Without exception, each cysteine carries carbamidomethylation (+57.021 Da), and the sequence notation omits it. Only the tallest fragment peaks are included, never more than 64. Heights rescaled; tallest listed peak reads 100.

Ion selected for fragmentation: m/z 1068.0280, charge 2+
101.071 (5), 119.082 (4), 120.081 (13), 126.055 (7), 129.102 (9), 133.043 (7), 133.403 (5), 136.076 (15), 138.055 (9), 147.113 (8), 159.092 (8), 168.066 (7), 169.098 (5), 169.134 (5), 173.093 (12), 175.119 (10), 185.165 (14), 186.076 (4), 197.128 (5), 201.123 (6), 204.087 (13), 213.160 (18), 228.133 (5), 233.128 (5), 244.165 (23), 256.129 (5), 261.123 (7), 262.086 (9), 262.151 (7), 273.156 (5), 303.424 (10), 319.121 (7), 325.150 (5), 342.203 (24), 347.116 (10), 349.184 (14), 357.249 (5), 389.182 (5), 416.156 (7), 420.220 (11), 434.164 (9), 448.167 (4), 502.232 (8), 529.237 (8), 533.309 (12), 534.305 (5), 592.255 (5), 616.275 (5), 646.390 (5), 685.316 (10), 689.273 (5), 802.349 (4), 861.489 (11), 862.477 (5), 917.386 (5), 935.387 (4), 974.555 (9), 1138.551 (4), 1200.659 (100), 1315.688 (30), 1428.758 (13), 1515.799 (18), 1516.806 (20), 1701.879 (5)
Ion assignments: 175.119 (y1) | 262.151 (y2) | 349.184 (y3) | 420.220 (y4) | 533.309 (y5) | 646.390 (y6) | 861.489 (y8) | 974.555 (y9) | 1200.659 (y11) | 1315.688 (y12) | 1428.758 (y13) | 1515.799 (y14) | 1701.879 (y15) | 173.093 (b2) | 434.164 (b4) | 935.387 (b8) | 256.129 (b3-H2O) | 416.156 (b4-H2O) | 689.273 (b6-H2O) | 802.349 (b7-H2O) | 917.386 (b8-H2O) | 201.123 (int(SL)) | 228.133 (int(NI)) | 262.086 (int(TC)) | 319.121 (int(CW-CO)) | 347.116 (int(CW)) | 448.167 (int(TCW)) | 502.232 (int(WSLD)) | 133.043 (imm C(cam)) | 159.092 (imm W) | 1516.806 (y14 iso1)
Putative peptide: TATCWSLDPELTNILASSR
Est. probability: 99%
Modified residues: only the fixed ones; Matched intensity: 58%; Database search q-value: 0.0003; From protein: Angiotensin-converting enzyme (Ace, P09470); Residues: 167-185; Measured neutral mass: 2134.041 Da; Residues the ladder does not order: T1-A2, T3-C4, P9-E10, T12-N13

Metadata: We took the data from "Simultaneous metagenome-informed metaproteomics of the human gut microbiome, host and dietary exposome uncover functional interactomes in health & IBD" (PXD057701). Organisms in this study: Homo sapiens and Mus musculus. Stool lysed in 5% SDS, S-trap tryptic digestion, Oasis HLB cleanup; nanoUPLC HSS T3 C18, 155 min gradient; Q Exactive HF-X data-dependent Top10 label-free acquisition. The peptides result from digestion with trypsin. MS/MS fragmentation: HCD.